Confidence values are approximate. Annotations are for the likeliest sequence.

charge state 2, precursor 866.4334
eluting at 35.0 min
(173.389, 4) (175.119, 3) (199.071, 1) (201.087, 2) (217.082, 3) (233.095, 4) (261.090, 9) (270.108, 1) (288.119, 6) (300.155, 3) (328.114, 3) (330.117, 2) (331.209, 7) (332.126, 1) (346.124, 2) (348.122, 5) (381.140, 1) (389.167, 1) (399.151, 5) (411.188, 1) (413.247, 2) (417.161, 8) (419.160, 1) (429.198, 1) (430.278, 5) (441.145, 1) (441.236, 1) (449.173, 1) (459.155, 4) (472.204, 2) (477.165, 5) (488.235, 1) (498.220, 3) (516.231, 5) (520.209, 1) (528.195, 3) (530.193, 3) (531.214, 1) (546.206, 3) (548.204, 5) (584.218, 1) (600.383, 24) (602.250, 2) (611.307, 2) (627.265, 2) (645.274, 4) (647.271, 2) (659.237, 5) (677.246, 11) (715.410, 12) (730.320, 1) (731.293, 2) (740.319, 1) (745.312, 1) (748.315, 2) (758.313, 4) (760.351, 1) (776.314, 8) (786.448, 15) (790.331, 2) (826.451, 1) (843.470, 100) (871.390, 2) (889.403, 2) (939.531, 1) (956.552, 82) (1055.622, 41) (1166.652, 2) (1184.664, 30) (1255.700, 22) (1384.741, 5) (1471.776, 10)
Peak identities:
* 175.119 = y1+ +R
* 331.209 = y3+ +GV
* 430.278 = y4+ +V
* 600.383 = y6+ +GI
* 715.410 = y7+ +D
* 786.448 = y8+ +A
* 843.470 = y9+ +G
* 956.552 = y10+ +L
* 1055.622 = y11+ +V
* 1184.664 = y12+ +E
* 1255.700 = y13+ +A
* 1384.741 = y14+ +E
* 1471.776 = y15+ +S
* 261.090 = b2+ +MQ[Deamidated]
* 348.122 = b3+ +S
* 477.165 = b4+ +E
* 548.204 = b5+ +A
* 677.246 = b6+ +E
* 776.314 = b7+ +V
* 889.403 = b8+ +L
* 413.247 = y4-NH3+
* 939.531 = y10-NH3+
* 1166.652 = y12-H2O+
* 459.155 = b4-H2O+
* 530.193 = b5-H2O+
* 659.237 = b6-H2O+
* 871.390 = b8-H2O+
* 233.095 = a2+
* 449.173 = a4+
* 520.209 = a5+
* 748.315 = a7+
* 199.071 = internal Q[Deamidated]S-H2O
* 201.087 = internal EA
* 217.082 = internal Q[Deamidated]S
* 270.108 = internal SEA-H2O
* 288.119 = internal SEA
* 300.155 = internal AEV
* 328.114 = internal Q[Deamidated]SE-H2O
* 346.124 = internal Q[Deamidated]SE
* 417.161 = internal Q[Deamidated]SEA
* 429.198 = internal EAEV
Sequences that fit: {"MQ[Deamidated]SEAEVLGADGIVGVR": 0.98}
Mods: deamidation on Q2
Calculated monoisotopic mass: 1730.8509 Da
Explained intensity: 88%
From protein: Heavy metal-binding domain-containing protein (FEAC_28580, A0A0D8FQK1)
Location: 95-111
Organism: Ferrimicrobium acidiphilum
Measured neutral mass: 1730.852 Da

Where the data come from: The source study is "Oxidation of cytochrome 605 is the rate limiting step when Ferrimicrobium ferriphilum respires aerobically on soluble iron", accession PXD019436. Biological source: Ferrimicrobium acidiphilum DSM 19497. The sample: run type: fraction series; strain: DSM 19497; material: cells; fraction: basic reverse phase fraction 06. The peptides come from proteins digested with trypsin. Fragmentation was carried out by HCD, with Orbitrap Fusion as the instrument.